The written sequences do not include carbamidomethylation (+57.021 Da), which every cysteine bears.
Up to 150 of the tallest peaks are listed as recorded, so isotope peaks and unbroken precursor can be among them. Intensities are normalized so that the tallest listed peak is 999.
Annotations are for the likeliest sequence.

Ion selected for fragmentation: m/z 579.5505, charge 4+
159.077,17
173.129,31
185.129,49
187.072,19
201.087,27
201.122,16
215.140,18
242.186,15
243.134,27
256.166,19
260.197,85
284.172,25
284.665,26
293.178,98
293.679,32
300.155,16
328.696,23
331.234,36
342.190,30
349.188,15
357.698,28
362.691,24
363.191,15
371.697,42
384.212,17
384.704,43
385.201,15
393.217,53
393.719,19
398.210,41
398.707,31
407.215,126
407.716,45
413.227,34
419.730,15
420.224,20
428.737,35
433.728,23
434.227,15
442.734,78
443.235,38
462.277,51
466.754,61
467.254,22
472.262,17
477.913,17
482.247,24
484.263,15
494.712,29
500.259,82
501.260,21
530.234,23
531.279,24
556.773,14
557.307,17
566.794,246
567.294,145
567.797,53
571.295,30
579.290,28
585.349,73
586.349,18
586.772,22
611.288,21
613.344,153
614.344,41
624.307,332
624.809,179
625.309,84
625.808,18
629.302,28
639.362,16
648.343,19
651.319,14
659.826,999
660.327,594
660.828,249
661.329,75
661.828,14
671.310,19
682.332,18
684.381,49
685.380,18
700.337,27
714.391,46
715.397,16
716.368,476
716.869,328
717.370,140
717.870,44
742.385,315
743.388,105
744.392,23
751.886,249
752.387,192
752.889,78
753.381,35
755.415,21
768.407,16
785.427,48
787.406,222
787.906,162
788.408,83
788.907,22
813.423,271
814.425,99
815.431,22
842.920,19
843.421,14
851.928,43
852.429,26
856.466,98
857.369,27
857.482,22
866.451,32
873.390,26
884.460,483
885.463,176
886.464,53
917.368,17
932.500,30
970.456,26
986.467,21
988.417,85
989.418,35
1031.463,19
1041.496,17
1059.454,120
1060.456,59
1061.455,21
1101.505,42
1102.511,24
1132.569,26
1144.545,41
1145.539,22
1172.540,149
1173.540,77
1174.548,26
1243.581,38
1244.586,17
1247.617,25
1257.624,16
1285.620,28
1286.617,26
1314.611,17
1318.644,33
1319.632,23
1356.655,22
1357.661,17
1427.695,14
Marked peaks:
- int. AS, 159.077
- int. SL-CO, 173.129
- int. AI, 185.129
- int. AD, 187.072
- int. EA, 201.087
- int. SL, 201.122
- int. LE-CO, 215.140
- y2-H2O, 242.186
- int. LE, 243.134
- int. AAI, 256.166
- y2, 260.197
- int. IAD, 300.155
- y3, 331.234
- b3, 342.190
- b7-H2O 2+, 362.691
- b7-H2O 2+ isotope, 363.191
- b7 2+, 371.697
- b8-H2O 2+, 398.210
- b8 2+, 407.215
- b8 2+ isotope, 407.716
- b4, 413.227
- b9-H2O 2+, 433.728
- b9-H2O 2+ isotope, 434.227
- b9 2+, 442.734
- int. QRAS, 443.235
- y4, 462.277
- y8 2+, 466.754
- y8 2+ isotope, 467.254
- a5, 472.262
- y13 3+, 477.913
- b5-H2O, 482.247
- b5, 500.259
- b5 isotope, 501.260
- y9 2+, 531.279
- y10 2+, 566.794
- y10 2+ isotope, 567.294
- y10 2+ 2nd isotope, 567.797
- a6, 585.349
- a6 isotope, 586.349
- b6, 613.344
- b6 isotope, 614.344
- y11 2+, 624.307
- y11 2+ isotope, 624.809
- y11 2+ 2nd isotope, 625.309
- y11 2+ 3rd isotope, 625.808
- y6, 648.343
- y12-NH3 2+, 651.319
- y12 2+, 659.826
- y12 2+ isotope, 660.327
- y12 2+ 2nd isotope, 660.828
- y12 2+ 3rd isotope, 661.329
- a7, 714.391
- a7 isotope, 715.397
- y13 2+, 716.368
- y13 2+ isotope, 716.869
- y13 2+ 2nd isotope, 717.370
- y13 2+ 3rd isotope, 717.870
- b7, 742.385
- b7 isotope, 743.388
- b7 2nd isotope, 744.392
- y14 2+, 751.886
- y14 2+ isotope, 752.387
- y14 2+ 2nd isotope, 752.889
- a8, 785.427
- y15 2+, 787.406
- y15 2+ isotope, 787.906
- y15 2+ 2nd isotope, 788.408
- y15 2+ 3rd isotope, 788.907
- b8, 813.423
- b8 isotope, 814.425
- b8 2nd isotope, 815.431
- y16-H2O 2+, 842.920
- y16-H2O 2+ isotope, 843.421
- y16 2+, 851.928
- y16 2+ isotope, 852.429
- a9, 856.466
- b9-H2O, 866.451
- b9, 884.460
- b9 isotope, 885.463
- b9 2nd isotope, 886.464
- y8, 932.500
- y11, 1247.617
- y12, 1318.644
Ranked matches:
  GQRASLEAAIADAEQRGEMAIK (confident)
Formula: C95H163N31O34S
Intensity explained: 80%
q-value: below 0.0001
From protein: Keratin, type II cytoskeletal 8 (Krt8, P11679)
Protein's organism: Mus musculus
Precursor neutral mass: 2314.173 Da
Stretches of unproven order: G1-R3, Q15-R16, G17-E18, I21-K22

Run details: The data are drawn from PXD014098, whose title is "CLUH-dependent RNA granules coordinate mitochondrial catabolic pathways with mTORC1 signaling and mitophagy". The sample analysed here came from Mus musculus. Experimental condition: material: primary hepatocytes; genotype: liver-specific Cluh knockout. Digestion enzyme: trypsin. Spectra were acquired by HCD fragmentation; the instrument was Q Exactive.